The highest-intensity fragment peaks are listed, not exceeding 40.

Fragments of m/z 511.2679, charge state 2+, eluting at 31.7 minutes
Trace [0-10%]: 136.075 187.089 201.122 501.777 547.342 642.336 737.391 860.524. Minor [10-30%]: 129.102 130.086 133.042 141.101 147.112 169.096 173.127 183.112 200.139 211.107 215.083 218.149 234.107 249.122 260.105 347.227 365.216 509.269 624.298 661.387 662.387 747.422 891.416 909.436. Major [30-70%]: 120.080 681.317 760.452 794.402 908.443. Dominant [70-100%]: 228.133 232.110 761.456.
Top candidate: INLGDGSFAK - very high, 99%
Calculated monoisotopic mass: 1020.5240 Da | Share of listed intensity explained: 49% | Cleavages seen: 8 of 9 | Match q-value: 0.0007 | Species: Caenorhabditis elegans | Precursor neutral mass: 1020.521 Da | Stretches of unproven order: G6-S7
Ions assigned:
m/z 120.08: F immonium
m/z 129.10: y1-H2O
m/z 130.09: y1-NH3
m/z 147.11: y1
m/z 200.14: a2
m/z 201.12: y2-NH3
m/z 211.11: b2-NH3
m/z 218.15: y2
m/z 228.13: b2
m/z 365.22: y3
m/z 509.27: y5
m/z 624.30: y6
m/z 681.32: y7
m/z 794.40: y8
m/z 891.42: y9-NH3
m/z 908.44: y9

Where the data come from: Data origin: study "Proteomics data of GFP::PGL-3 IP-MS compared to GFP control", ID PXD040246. The sample derives from Caenorhabditis elegans. Experimental condition: material: embryos; treatment: heat stress (26 °C); extract: GFP-Trap immunoprecipitation. Proteolysis was carried out with trypsin. Instrument: Orbitrap Exploris 480 (fragmentation by HCD).